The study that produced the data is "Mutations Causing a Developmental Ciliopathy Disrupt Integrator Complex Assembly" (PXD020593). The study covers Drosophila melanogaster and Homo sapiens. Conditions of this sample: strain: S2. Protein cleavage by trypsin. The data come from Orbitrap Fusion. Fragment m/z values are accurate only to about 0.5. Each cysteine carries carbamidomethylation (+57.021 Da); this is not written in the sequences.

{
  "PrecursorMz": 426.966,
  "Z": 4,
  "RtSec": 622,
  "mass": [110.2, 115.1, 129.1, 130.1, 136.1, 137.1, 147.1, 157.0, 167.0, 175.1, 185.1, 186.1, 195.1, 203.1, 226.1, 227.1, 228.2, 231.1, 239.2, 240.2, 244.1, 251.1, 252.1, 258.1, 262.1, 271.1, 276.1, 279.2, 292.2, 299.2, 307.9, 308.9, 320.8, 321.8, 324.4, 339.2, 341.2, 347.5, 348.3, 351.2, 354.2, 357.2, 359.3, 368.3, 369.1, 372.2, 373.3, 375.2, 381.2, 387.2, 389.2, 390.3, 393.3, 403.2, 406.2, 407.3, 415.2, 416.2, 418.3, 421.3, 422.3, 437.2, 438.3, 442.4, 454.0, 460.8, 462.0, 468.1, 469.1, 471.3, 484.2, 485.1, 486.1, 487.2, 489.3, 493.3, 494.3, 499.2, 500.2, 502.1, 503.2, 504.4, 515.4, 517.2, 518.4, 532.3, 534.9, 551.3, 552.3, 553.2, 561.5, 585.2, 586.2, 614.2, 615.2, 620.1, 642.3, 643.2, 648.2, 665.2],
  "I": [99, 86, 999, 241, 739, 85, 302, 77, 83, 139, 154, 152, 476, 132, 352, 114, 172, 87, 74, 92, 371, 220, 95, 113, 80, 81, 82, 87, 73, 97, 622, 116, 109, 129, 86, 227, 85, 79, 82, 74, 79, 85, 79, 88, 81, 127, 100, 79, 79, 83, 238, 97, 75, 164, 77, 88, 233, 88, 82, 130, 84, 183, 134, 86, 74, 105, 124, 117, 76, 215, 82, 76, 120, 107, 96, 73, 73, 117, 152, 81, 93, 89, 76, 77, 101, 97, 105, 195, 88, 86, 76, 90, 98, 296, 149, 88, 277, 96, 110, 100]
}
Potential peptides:
#1 VKEEPSDDYGNVKPK, secure, 99%
Elemental formula: C74H117N19O27
Intensity explained: 37%
Cleavages seen: 12 of 14
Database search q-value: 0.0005
Measured neutral mass: 1703.835 Da
Fragment ions:
129.1  y1-H2O
136.1  Imm-Y
147.1  y1
226.1  y2-H2O
228.2  b2
244.1  y2
292.2  b5++
307.9  y8+++
339.2  b3-H2O
354.2  y3-H2O
357.2  b3
372.2  y3
393.3  b7++
403.2  y7++
460.8  y8++
471.3  y4
486.1  b4
518.4  y9++
532.3  b9++
642.3  y6 or a6